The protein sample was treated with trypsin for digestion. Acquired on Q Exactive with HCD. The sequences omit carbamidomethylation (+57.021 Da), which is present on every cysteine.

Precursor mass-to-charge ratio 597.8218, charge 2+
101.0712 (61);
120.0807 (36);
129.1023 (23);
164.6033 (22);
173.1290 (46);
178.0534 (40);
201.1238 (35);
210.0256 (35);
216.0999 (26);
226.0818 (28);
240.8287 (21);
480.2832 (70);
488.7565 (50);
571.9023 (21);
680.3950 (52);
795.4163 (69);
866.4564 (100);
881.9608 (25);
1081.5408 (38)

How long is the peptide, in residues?
Number of residues: 11.

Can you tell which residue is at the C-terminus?
K (lysine).

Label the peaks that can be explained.
immonium Q (101.0712), y1-H2O (129.1023), a2 (173.1290), b2 (201.1238), y4 (480.2832), y9-H2O++ (488.7565), y6 (680.3950), y7 (795.4163), y8 (866.4564), y10 (1081.5408)

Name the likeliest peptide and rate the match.
LSQADSLGYLK
Match confidence: 99%

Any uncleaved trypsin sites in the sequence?
There are none.

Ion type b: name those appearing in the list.
b2.

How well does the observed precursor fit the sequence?
The theoretical m/z is 597.8219, which gives an error of -0.1 ppm.